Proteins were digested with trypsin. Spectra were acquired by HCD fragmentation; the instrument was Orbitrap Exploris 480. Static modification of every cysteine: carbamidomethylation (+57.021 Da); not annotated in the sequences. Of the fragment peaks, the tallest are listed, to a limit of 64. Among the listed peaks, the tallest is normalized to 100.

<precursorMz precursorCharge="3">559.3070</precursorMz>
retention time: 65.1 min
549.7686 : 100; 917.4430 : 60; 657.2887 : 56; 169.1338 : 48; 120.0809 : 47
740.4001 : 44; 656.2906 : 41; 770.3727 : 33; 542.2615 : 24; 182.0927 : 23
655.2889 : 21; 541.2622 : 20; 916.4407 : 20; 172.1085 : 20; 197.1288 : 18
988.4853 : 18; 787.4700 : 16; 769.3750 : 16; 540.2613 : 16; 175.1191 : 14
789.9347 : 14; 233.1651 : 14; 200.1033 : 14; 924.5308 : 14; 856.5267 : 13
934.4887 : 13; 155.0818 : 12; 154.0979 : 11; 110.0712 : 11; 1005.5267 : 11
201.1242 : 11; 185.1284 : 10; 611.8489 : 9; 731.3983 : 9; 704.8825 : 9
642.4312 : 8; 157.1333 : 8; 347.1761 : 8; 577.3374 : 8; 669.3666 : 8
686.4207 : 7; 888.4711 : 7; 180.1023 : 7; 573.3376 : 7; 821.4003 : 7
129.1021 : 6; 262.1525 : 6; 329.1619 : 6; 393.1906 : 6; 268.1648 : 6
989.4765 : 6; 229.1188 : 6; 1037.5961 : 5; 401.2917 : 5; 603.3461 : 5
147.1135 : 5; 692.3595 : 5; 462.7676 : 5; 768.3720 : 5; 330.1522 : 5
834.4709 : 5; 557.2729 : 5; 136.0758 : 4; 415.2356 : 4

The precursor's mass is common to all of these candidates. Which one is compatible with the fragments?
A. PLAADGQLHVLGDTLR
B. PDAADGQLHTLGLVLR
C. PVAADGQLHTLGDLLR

Option C.

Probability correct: 0.90
Marked peaks: 175.1191 y1 | 401.2917 y3 | 573.3376 y5 | 686.4207 y6 | 787.4700 y7 | 924.5308 y8 | 462.7676 y8 2+ | 611.8489 y11 2+ | 669.3666 y12 2+ | 704.8825 y13 2+ | 740.4001 y14 2+ | 789.9347 y15 2+ | 197.1288 b2 | 268.1648 b3 | 731.3983 y14-H2O 2+ | 169.1338 a2 | 110.0712 H immonium